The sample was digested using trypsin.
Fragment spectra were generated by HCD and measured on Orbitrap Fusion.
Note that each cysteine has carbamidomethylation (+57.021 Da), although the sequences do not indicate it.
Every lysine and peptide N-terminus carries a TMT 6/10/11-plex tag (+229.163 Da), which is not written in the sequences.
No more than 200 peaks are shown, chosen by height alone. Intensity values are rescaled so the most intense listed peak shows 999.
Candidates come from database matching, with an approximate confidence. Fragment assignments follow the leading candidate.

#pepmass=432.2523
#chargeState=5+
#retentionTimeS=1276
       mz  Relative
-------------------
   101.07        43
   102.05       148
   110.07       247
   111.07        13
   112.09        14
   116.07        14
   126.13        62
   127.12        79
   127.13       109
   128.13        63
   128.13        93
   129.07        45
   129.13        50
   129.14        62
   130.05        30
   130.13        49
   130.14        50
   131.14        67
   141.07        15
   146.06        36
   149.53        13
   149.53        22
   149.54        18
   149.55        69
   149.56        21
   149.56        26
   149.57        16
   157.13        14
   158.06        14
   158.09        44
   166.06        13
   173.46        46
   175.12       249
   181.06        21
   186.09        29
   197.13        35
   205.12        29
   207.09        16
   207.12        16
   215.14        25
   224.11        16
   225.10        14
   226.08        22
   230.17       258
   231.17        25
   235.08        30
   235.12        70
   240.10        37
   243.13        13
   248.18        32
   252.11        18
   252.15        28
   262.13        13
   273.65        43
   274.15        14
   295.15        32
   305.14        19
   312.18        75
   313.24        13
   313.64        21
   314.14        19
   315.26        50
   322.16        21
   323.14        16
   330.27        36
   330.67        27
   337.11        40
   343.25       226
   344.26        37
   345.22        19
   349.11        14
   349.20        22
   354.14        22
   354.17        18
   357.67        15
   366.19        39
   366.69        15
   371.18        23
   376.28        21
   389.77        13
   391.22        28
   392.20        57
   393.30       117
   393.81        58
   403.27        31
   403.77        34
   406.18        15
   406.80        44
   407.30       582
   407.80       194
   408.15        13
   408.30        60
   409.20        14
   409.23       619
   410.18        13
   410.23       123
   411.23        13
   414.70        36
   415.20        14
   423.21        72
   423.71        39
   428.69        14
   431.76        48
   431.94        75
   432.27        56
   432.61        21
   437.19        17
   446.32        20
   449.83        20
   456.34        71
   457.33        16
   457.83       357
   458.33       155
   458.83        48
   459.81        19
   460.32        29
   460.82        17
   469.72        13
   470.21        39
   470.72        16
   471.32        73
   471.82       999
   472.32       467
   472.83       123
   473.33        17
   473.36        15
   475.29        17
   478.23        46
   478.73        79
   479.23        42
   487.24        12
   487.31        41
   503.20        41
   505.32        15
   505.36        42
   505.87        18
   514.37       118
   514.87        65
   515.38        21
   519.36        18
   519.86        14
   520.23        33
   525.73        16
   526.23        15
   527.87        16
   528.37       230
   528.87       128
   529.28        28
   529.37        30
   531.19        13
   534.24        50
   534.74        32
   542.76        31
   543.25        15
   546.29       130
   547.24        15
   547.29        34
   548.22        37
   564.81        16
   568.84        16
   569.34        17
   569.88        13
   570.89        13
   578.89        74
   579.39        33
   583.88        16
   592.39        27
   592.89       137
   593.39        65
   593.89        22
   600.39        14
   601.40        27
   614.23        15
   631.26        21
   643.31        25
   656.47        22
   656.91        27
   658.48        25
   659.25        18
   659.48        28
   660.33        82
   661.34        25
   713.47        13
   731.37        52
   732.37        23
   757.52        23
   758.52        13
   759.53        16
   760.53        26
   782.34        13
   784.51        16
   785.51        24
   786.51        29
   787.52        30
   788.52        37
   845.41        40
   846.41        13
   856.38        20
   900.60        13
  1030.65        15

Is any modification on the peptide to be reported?
Modifications to report: none.

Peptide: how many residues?
Residue count: 14.

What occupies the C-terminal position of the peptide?
The residue is arginine (R).

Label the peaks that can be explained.
175.12 (y1 +R), 312.18 (y2 +H), 409.23 (y3 +P), 205.12 (y3^2), 546.29 (y4 +H), 273.65 (y4^2), 660.33 (y5 +N), 330.67 (y5^2), 731.37 (y6 +A), 366.19 (y6^2), 845.41 (y7 +N), 423.21 (y7^2), 487.24 (y8^2 +Q), 343.25 (b1 +L), 456.34 (b2 +L), 407.30 (b3^2 +K), 471.82 (b4^2 +E), 528.37 (b5^2 +L), 592.89 (b6^2 +E), 656.91 (b7^2 +Q), 158.09 (y1-NH3), 295.15 (y2-NH3), 391.22 (y3-H2O), 392.20 (y3-NH3), 643.31 (y5-NH3), 322.16 (y5-NH3^2), 357.67 (y6-NH3^2), 414.70 (y7-NH3^2), 478.73 (y8-NH3^2), 542.76 (y9-H2O^2), 519.36 (b5-H2O^2), 583.88 (b6-H2O^2), 315.26 (a1), 186.09 (int(NA)), 207.12 (int(HP-CO)), 215.14 (int(EL-CO)), 224.11 (int(NH-CO)), 235.12 (int(HP)), 243.13 (int(EL)), 252.11 (int(NH)), 314.14 (int(QNA)), 323.14 (int(ANH)), 437.19 (int(NANH)), 487.31 (int(KE)), 600.39 (int(LKE)), 713.47 (int(LKEL)), 101.07 (Q immonium), 102.05 (E immonium), 110.07 (H immonium), 112.09 (R-NH3 immonium), 230.17 (tag ion), 126.13 (reporter ion), 127.12 (reporter ion), 127.13 (reporter ion), 128.13 (reporter ion), 128.13 (reporter ion), 129.13 (reporter ion), 129.14 (reporter ion), 130.13 (reporter ion), 130.14 (reporter ion), 131.14 (reporter ion), 111.07 (H immonium+i), 231.17 (tag ion+i), 274.15 (y4^2+i), 344.26 (b1+i), 366.69 (y6^2+i), 407.80 (b3^2+i), 408.30 (b3^2+2i), 410.23 (y3+i), 411.23 (y3+2i), 415.20 (y7-NH3^2+i), 423.71 (y7^2+i), 472.32 (b4^2+i), 472.83 (b4^2+2i), 473.33 (b4^2+3i), 479.23 (y8-NH3^2+i), 519.86 (b5-H2O^2+i), 528.87 (b5^2+i), 529.37 (b5^2+2i), 543.25 (y9-H2O^2+i), 547.29 (y4+i), 593.39 (b6^2+i), 593.89 (b6^2+2i), 661.34 (y5+i), 732.37 (y6+i), 846.41 (y7+i)

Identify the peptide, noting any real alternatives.
1) LLKELEQNANHPHR, very high

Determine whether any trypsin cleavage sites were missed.
1, C-terminal to K3.

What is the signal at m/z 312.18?
The signal at m/z 312.18 is annotated y2: the last 2 residues (HR), charge 1+.